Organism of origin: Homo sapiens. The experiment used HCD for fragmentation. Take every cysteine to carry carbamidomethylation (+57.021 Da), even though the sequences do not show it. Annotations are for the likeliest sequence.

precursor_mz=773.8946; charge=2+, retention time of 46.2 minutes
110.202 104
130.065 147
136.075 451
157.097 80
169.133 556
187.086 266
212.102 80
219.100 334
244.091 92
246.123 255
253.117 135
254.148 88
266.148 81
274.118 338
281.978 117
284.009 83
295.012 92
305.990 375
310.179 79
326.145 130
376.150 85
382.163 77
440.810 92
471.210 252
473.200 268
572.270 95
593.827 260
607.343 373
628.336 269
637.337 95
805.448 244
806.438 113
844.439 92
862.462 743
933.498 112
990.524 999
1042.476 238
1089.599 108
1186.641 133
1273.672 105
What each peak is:
136.075  immonium Y
157.097  internal VG
246.123  a2
254.148  internal PVG
274.118  b2
310.179  y2
593.827  y12++
607.343  y5
628.336  y13-H2O++
637.337  y13++
805.448  y7
862.462  y8
933.498  y9
990.524  y10
1089.599  y11
1186.641  y12
1273.672  y13
Best match: SWSPVGAGPTPSLYK
Certainty: secure
Molecular formula: C72H107N17O21
Backbone bonds with an ion: 9 of 14
Precursor neutral mass: 1545.775 Da